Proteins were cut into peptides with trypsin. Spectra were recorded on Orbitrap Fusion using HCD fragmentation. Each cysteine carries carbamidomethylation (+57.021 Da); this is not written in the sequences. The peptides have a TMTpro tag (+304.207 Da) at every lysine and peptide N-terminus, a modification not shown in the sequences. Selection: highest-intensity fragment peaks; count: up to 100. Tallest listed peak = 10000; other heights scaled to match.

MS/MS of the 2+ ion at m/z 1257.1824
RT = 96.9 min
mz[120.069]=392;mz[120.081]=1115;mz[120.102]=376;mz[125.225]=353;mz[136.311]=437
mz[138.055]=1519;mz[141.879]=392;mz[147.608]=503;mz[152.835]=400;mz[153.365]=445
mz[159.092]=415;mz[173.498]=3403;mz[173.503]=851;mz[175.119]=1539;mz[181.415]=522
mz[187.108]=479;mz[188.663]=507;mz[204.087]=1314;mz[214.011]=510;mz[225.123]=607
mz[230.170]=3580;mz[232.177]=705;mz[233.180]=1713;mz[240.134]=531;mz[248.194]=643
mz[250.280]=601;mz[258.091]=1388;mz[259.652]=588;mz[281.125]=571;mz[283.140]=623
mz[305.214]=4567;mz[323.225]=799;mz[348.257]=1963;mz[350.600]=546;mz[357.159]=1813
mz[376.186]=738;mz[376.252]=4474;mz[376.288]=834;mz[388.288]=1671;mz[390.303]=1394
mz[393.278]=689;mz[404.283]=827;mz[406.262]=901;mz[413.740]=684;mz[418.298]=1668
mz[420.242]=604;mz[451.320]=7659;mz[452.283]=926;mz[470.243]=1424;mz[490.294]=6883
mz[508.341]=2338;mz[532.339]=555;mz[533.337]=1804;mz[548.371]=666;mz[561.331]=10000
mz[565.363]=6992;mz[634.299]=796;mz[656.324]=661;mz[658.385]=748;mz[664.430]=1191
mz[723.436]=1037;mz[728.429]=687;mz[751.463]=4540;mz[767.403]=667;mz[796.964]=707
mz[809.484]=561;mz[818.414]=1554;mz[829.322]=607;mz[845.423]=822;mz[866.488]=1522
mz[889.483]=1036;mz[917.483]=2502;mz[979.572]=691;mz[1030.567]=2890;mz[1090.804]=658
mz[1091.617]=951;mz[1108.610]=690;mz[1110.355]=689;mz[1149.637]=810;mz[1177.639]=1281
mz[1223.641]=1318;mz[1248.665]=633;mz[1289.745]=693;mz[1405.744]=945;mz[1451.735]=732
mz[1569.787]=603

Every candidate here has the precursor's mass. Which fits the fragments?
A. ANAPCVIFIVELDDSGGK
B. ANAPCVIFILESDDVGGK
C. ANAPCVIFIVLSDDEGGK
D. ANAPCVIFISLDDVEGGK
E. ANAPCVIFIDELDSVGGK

It's E: ANAPCVIFIDELDSVGGK. Matched b and y ions by option: 12 for A, 13 for B, 12 for C, 12 for D and 18 for E.

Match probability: 0.99
What each peak is: 451.320 -> y1; 508.341 -> y2; 565.363 -> y3; 664.430 -> y4; 751.463 -> y5; 866.488 -> y6; 979.572 -> y7; 1108.610 -> y8; 1223.641 -> y9; 376.252 -> b1; 490.294 -> b2; 561.331 -> b3; 658.385 -> b4; 818.414 -> b5; 917.483 -> b6; 1030.567 -> b7; 1177.639 -> b8; 1405.744 -> b10; 348.257 -> a1; 533.337 -> a3; 889.483 -> a6; 1149.637 -> a8; 1248.665 -> parent-17^2; 187.108 -> internal-SV; 258.091 -> internal-PC; 283.140 -> internal-NAP; 357.159 -> internal-PCV; 376.186 -> internal-FID; 470.243 -> internal-PCVI; 120.081 -> Imm-F; 305.214 -> tag ion